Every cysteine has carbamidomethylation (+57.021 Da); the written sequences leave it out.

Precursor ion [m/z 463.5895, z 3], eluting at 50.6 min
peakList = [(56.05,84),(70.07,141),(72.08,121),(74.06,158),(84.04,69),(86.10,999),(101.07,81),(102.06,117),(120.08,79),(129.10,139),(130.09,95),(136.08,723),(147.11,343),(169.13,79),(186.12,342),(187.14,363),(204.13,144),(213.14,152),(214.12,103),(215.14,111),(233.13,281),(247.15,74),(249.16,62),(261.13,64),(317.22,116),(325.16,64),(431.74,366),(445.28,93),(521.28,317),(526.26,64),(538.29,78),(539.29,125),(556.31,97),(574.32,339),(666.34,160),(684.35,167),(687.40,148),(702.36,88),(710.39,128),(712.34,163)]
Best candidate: EGRPVYIEQLGK
Assignment confidence: 0.99
Modified residues: none | Share of listed intensity explained: 68% | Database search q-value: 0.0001 | From protein: Sec14 cytosolic factor (CNAG_03153, J9VUW7) | Observed mass: 1387.747 Da
Fragment matches: 70.07 imm P; 72.08 imm V; 74.06 y1^2+; 84.04 imm E-H2O; 86.10 imm L/I; 101.07 imm Q; 102.06 a1; 129.10 y1-H2O; 130.09 y1-NH3; 136.08 imm Y; 147.11 y1; 186.12 y2-H2O; 204.13 y2; 317.22 y3; 325.16 b3-H2O; 445.28 y4; 521.28 b5-H2O; 539.29 b5; 556.31 y5-H2O; 574.32 y5; 684.35 b6-H2O; 687.40 y6; 702.36 b6

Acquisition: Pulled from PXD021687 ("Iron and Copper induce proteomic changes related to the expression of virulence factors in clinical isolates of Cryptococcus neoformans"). The sample comes from Cryptococcus neoformans VNI. Proteins were cut into peptides with trypsin. Recorded on Q Exactive HF.